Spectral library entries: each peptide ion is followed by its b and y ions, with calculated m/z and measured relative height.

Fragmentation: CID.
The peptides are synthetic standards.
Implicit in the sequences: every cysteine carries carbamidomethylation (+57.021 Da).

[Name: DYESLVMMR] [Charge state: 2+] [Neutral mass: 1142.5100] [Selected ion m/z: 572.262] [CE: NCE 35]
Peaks
175.119 -> I=61 <y1>
279.098 -> I=268 <b2>
306.159 -> I=249 <y2>
325.180 -> I=2 <y5²⁺>
368.696 -> I=3 <y6²⁺>
408.140 -> I=235 <b3>
433.217 -> I=46 <y7²⁺>
437.200 -> I=768 <y3>
495.172 -> I=140 <b4>
514.749 -> I=23 <y8²⁺>
536.268 -> I=999 <y4>
608.256 -> I=351 <b5>
649.352 -> I=212 <y5>
707.325 -> I=493 <b6>
736.384 -> I=653 <y6>
838.365 -> I=204 <b7>
865.427 -> I=652 <y7>
969.406 -> I=135 <b8>
1028.490 -> I=1 <y8>

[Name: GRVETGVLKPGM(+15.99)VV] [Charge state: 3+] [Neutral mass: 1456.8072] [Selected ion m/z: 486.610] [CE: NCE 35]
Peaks
157.103 -> I=1 <b3²⁺>
214.130 -> I=1 <b2>
217.155 -> I=30 <y2>
272.148 -> I=13 <b5²⁺>
300.659 -> I=6 <b6²⁺>
313.198 -> I=4 <b3>
323.683 -> I=8 <y6²⁺>
350.193 -> I=117 <b7²⁺>
364.190 -> I=1 <y3>
380.225 -> I=80 <y7²⁺>
406.735 -> I=91 <b8²⁺>
421.212 -> I=2 <y4>
442.241 -> I=15 <b4>
458.270 -> I=10 <y9²⁺>
470.782 -> I=66 <b9²⁺>
508.794 -> I=1 <y10²⁺>
518.264 -> I=147 <y5>
519.309 -> I=41 <b10²⁺>
543.289 -> I=18 <b5>
547.819 -> I=8 <b11²⁺>
573.315 -> I=1 <y11²⁺>
600.310 -> I=29 <b6>
621.337 -> I=280 <b12²⁺>
646.359 -> I=83 <y6>
670.871 -> I=999 <b13²⁺>
699.378 -> I=99 <b7>
759.443 -> I=95 <y7>
812.462 -> I=107 <b8>
858.512 -> I=2 <y8>
915.533 -> I=1 <y9>
940.557 -> I=1 <b9>

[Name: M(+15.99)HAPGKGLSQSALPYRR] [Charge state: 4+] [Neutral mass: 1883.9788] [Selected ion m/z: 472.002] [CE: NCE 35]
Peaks
143.054 -> I=8 <b2²⁺>
165.433 -> I=2 <y3³⁺>
166.114 -> I=4 <y2²⁺>
175.119 -> I=17 <y1>
213.441 -> I=1 <b6³⁺>
227.099 -> I=2 <b4²⁺>
232.448 -> I=1 <b7³⁺>
255.610 -> I=2 <b5²⁺>
259.157 -> I=1 <y6³⁺>
270.143 -> I=1 <b8³⁺>
285.102 -> I=135 <b2>
288.168 -> I=17 <y7³⁺>
296.172 -> I=52 <y4²⁺>
299.153 -> I=7 <b9³⁺>
319.658 -> I=25 <b6²⁺>
330.854 -> I=6 <y8³⁺>
331.220 -> I=6 <y2>
348.168 -> I=17 <b7²⁺>
352.714 -> I=10 <y5²⁺>
356.139 -> I=154 <b3>
359.865 -> I=13 <y9³⁺>
370.850 -> I=3 <b11³⁺>
388.232 -> I=21 <y6²⁺>
397.560 -> I=10 <y10³⁺>
404.710 -> I=46 <b8²⁺>
416.567 -> I=9 <y11³⁺>
431.748 -> I=108 <y7²⁺>
432.224 -> I=108 <b13³⁺>
459.265 -> I=59 <y12³⁺>
464.575 -> I=12 <b14³⁺>
478.272 -> I=30 <y13³⁺>
494.283 -> I=11 <y3>
495.778 -> I=75 <y8²⁺>
510.623 -> I=999 <y14³⁺>
512.256 -> I=17 <b10²⁺>
518.929 -> I=4 <b15³⁺>
539.294 -> I=342 <y9²⁺>
555.772 -> I=10 <b11²⁺>
570.963 -> I=27 <b16³⁺>
579.988 -> I=161 <y16³⁺>
591.290 -> I=105 <b12²⁺>
591.336 -> I=105 <y4>
595.836 -> I=93 <y10²⁺>
624.346 -> I=289 <y11²⁺>
638.308 -> I=33 <b6>
647.832 -> I=15 <b13²⁺>
688.394 -> I=33 <y12²⁺>
695.329 -> I=4 <b7>
696.359 -> I=3 <b14²⁺>
704.420 -> I=2 <y5>
716.905 -> I=81 <y13²⁺>
765.431 -> I=72 <y14²⁺>
775.457 -> I=1 <y6>
777.890 -> I=1 <b15²⁺>
808.413 -> I=4 <b8>
862.489 -> I=1 <y7>
869.479 -> I=1 <y16²⁺>
895.445 -> I=1 <b9>
990.548 -> I=1 <y8>
1023.504 -> I=1 <b10>
1181.573 -> I=1 <b12>

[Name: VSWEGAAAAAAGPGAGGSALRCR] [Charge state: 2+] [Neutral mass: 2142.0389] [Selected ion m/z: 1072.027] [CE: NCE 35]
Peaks
335.150 -> I=24 <y2>
373.187 -> I=16 <b3>
491.251 -> I=8 <y3>
502.230 -> I=8 <b4>
551.283 -> I=20 <y11²⁺>
559.251 -> I=8 <b5>
579.793 -> I=38 <y12²⁺>
604.335 -> I=11 <y4>
615.312 -> I=26 <y13²⁺>
630.288 -> I=17 <b6>
650.831 -> I=33 <y14²⁺>
675.372 -> I=11 <y5>
686.349 -> I=31 <y15²⁺>
701.325 -> I=19 <b7>
721.868 -> I=41 <y16²⁺>
757.386 -> I=61 <y17²⁺>
762.404 -> I=20 <y6>
772.362 -> I=31 <b8>
792.905 -> I=54 <y18²⁺>
819.425 -> I=20 <y7>
821.416 -> I=999 <y19²⁺>
843.400 -> I=39 <b9>
876.447 -> I=42 <y8>
885.937 -> I=79 <y20²⁺>
914.437 -> I=29 <b10>
947.484 -> I=28 <y9>
978.977 -> I=128 <y21²⁺>
984.971 -> I=24 <b22²⁺>
985.474 -> I=37 <b11>
1004.505 -> I=21 <y10>
1042.495 -> I=56 <b12>
1101.558 -> I=44 <y11>
1139.548 -> I=4 <b13>
1158.580 -> I=81 <y12>
1196.569 -> I=6 <b14>
1229.617 -> I=44 <y13>
1267.607 -> I=14 <b15>
1300.654 -> I=31 <y14>
1324.628 -> I=10 <b16>
1371.691 -> I=26 <y15>
1381.650 -> I=3 <b17>
1442.728 -> I=19 <y16>
1468.682 -> I=8 <b18>
1513.765 -> I=10 <y17>
1539.719 -> I=1 <b19>
1584.802 -> I=2 <y18>
1641.824 -> I=5 <y19>
1652.803 -> I=1 <b20>
1770.866 -> I=4 <y20>
1808.904 -> I=33 <b21>
1968.934 -> I=34 <b22>

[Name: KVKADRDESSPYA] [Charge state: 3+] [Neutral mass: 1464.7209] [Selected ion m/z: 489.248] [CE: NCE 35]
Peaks
178.636 -> I=1 <b3²⁺>
214.155 -> I=1 <b4²⁺>
228.171 -> I=1 <b2>
253.118 -> I=26 <y2>
271.668 -> I=2 <b5²⁺>
350.171 -> I=62 <y3>
356.266 -> I=1 <b3>
407.233 -> I=12 <b7²⁺>
427.303 -> I=1 <b4>
437.203 -> I=5 <y4>
471.754 -> I=14 <b8²⁺>
515.270 -> I=12 <b9²⁺>
524.235 -> I=3 <y5>
555.739 -> I=1 <y10²⁺>
558.786 -> I=179 <b10²⁺>
607.312 -> I=233 <b11²⁺>
653.278 -> I=26 <y6>
669.320 -> I=17 <y12²⁺>
688.844 -> I=999 <b12²⁺>
768.305 -> I=1 <y7>
813.458 -> I=1 <b7>
924.406 -> I=1 <y8>
942.500 -> I=1 <b8>
1029.532 -> I=1 <b9>
1116.564 -> I=1 <b10>

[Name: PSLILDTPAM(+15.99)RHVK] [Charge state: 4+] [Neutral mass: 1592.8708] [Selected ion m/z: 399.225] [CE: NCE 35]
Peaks
128.418 -> I=7 <y3³⁺>
147.113 -> I=66 <y1>
180.452 -> I=7 <y4³⁺>
185.092 -> I=65 <b2>
192.124 -> I=167 <y3²⁺>
229.464 -> I=141 <y5³⁺>
246.181 -> I=24 <y2>
253.143 -> I=28 <y6³⁺>
270.174 -> I=29 <y4²⁺>
285.494 -> I=198 <y7³⁺>
298.176 -> I=147 <b3>
319.176 -> I=432 <y8³⁺>
357.519 -> I=119 <y9³⁺>
379.211 -> I=390 <y6²⁺>
383.240 -> I=377 <y3>
395.213 -> I=7 <y10³⁺>
411.260 -> I=904 <b4>
427.737 -> I=984 <y7²⁺>
450.240 -> I=36 <b12³⁺>
470.603 -> I=41 <y12³⁺>
478.261 -> I=439 <y8²⁺>
483.262 -> I=95 <b13³⁺>
499.613 -> I=32 <y13³⁺>
524.344 -> I=125 <b5>
535.774 -> I=999 <y9²⁺>
539.341 -> I=21 <y4>
592.316 -> I=66 <y10²⁺>
606.326 -> I=4 <b11²⁺>
639.371 -> I=246 <b6>
674.856 -> I=5 <b12²⁺>
686.377 -> I=3 <y5>
724.390 -> I=5 <b13²⁺>
740.419 -> I=17 <b7>
757.414 -> I=3 <y6>
837.472 -> I=3 <b8>
908.509 -> I=2 <b9>

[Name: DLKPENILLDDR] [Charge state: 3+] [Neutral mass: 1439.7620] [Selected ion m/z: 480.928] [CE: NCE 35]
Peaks
175.119 -> I=6 <y1>
179.110 -> I=1 <b3²⁺>
229.118 -> I=23 <b2>
259.632 -> I=45 <y4²⁺>
290.146 -> I=42 <y2>
292.158 -> I=1 <b5²⁺>
316.174 -> I=261 <y5²⁺>
349.179 -> I=17 <b6²⁺>
357.213 -> I=46 <b3>
372.716 -> I=21 <y6²⁺>
405.173 -> I=296 <y3>
405.721 -> I=492 <b7²⁺>
429.738 -> I=4 <y7²⁺>
454.266 -> I=25 <b4>
462.263 -> I=618 <b8²⁺>
494.259 -> I=1 <y8²⁺>
518.257 -> I=999 <y4>
542.785 -> I=10 <y9²⁺>
576.319 -> I=16 <b10²⁺>
583.309 -> I=11 <b5>
606.833 -> I=222 <y10²⁺>
631.341 -> I=396 <y5>
633.832 -> I=11 <b11²⁺>
663.375 -> I=4 <y11²⁺>
697.352 -> I=227 <b6>
744.425 -> I=8 <y6>
810.436 -> I=402 <b7>
858.468 -> I=1 <y7>
923.520 -> I=64 <b8>
987.511 -> I=1 <y8>
1036.604 -> I=1 <b9>

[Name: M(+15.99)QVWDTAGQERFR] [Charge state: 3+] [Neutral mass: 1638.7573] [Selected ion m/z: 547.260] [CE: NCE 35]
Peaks
175.119 -> I=4 <y1>
239.648 -> I=6 <y3²⁺>
276.101 -> I=111 <b2>
304.169 -> I=3 <y4²⁺>
322.187 -> I=2 <y2>
368.198 -> I=3 <y5²⁺>
375.170 -> I=165 <b3>
396.709 -> I=41 <y6²⁺>
432.228 -> I=27 <y7²⁺>
478.288 -> I=5 <y3>
482.752 -> I=272 <y8²⁺>
540.265 -> I=160 <y9²⁺>
561.249 -> I=10 <b4>
607.331 -> I=4 <y4>
633.305 -> I=999 <y10²⁺>
659.796 -> I=8 <b11²⁺>
676.276 -> I=30 <b5>
682.839 -> I=883 <y11²⁺>
733.330 -> I=6 <b12²⁺>
735.390 -> I=2 <y5>
746.868 -> I=72 <y12²⁺>
777.324 -> I=5 <b6>
792.411 -> I=4 <y6>
848.361 -> I=4 <b7>
863.448 -> I=1 <y7>
905.382 -> I=1 <b8>
964.496 -> I=32 <y8>
1162.483 -> I=1 <b10>

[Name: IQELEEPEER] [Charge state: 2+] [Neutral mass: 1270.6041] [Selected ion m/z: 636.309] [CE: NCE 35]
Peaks
242.150 -> I=220 <b2>
304.162 -> I=38 <y2>
330.153 -> I=1 <y5²⁺>
371.193 -> I=231 <b3>
433.204 -> I=17 <y3>
451.217 -> I=2 <y7²⁺>
484.277 -> I=152 <b4>
515.738 -> I=5 <y8²⁺>
530.257 -> I=495 <y4>
579.767 -> I=116 <y9²⁺>
613.319 -> I=216 <b5>
659.299 -> I=420 <y5>
742.362 -> I=226 <b6>
788.342 -> I=471 <y6>
839.415 -> I=10 <b7>
901.426 -> I=405 <y7>
968.457 -> I=31 <b8>
1030.469 -> I=999 <y8>
1097.500 -> I=22 <b9>
1158.527 -> I=8 <y9>

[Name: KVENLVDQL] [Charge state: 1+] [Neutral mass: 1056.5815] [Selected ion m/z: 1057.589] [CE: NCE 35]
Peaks
357.213 -> I=31 <b3>
375.187 -> I=8 <y3>
471.256 -> I=22 <b4>
474.256 -> I=8 <y4>
584.340 -> I=79 <b5>
587.340 -> I=3 <y5>
683.409 -> I=323 <b6>
701.383 -> I=32 <y6>
798.436 -> I=999 <b7>
830.425 -> I=38 <y7>
926.494 -> I=430 <b8>
929.494 -> I=4 <y8>

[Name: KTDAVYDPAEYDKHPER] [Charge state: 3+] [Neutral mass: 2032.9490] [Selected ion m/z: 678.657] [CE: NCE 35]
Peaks
201.111 -> I=1 <y3²⁺>
208.611 -> I=1 <b4²⁺>
230.150 -> I=11 <b2>
258.145 -> I=2 <b5²⁺>
269.640 -> I=60 <y4²⁺>
304.162 -> I=6 <y2>
333.688 -> I=47 <y5²⁺>
345.177 -> I=20 <b3>
391.201 -> I=6 <y6²⁺>
397.190 -> I=5 <b7²⁺>
401.214 -> I=185 <y3>
416.214 -> I=10 <b4>
445.716 -> I=7 <b8²⁺>
472.733 -> I=28 <y7²⁺>
481.235 -> I=2 <b9²⁺>
515.282 -> I=43 <b5>
537.254 -> I=19 <y8²⁺>
538.273 -> I=230 <y4>
572.773 -> I=18 <y9²⁺>
621.299 -> I=999 <y10²⁺>
627.288 -> I=4 <b11²⁺>
666.368 -> I=96 <y5>
748.849 -> I=7 <b13²⁺>
760.344 -> I=165 <y12²⁺>
781.395 -> I=43 <y6>
793.373 -> I=322 <b7>
809.878 -> I=81 <y13²⁺>
817.378 -> I=12 <b14²⁺>
845.397 -> I=139 <y14²⁺>
865.905 -> I=2 <b15²⁺>
890.425 -> I=2 <b8>
902.910 -> I=218 <y15²⁺>
930.426 -> I=71 <b16²⁺>
944.458 -> I=119 <y7>
953.434 -> I=420 <y16²⁺>
961.463 -> I=17 <b9>
1073.501 -> I=27 <y8>
1090.505 -> I=36 <b10>
1144.538 -> I=7 <y9>
1241.591 -> I=65 <y10>
1253.568 -> I=10 <b11>
1356.618 -> I=10 <y11>
1368.595 -> I=40 <b12>
1496.690 -> I=16 <b13>
1519.681 -> I=5 <y12>
1618.750 -> I=1 <y13>